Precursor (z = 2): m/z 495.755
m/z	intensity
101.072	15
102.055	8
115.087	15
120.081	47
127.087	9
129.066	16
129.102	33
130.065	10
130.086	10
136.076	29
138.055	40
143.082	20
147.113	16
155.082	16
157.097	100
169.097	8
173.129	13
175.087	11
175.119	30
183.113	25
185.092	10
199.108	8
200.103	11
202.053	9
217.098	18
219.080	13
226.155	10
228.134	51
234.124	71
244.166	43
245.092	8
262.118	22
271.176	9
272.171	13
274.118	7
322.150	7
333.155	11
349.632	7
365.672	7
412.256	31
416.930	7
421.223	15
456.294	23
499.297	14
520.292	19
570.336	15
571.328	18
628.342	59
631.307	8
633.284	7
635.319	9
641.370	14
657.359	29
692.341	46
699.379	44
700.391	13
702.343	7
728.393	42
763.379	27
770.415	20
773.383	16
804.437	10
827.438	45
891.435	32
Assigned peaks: [(175.119, "y1"), (421.223, "y3"), (520.292, "y4"), (635.319, "y5"), (692.341, "y6"), (763.379, "y7"), (891.435, "y9"), (157.097, "b2"), (228.134, "b3"), (456.294, "y4-64"), (628.342, "y6-64"), (699.379, "y7-64"), (770.415, "y8-64"), (827.438, "y9-64"), (129.102, "a2"), (200.103, "int. GAA")]
Sequences that fit:
1) VGAAGDVVM[Oxidation]R (firm, 99%)
Theoretical neutral mass: 989.4964 Da
Matched intensity: 41%
Backbone bonds with an ion: 8 of 9
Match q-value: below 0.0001
Source protein: Activated Cdc42 kinase Ack (Ack, Q9VZI2)

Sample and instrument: Source species: Drosophila melanogaster. Digestion enzyme: trypsin. Instrument: Q Exactive (fragmentation by HCD).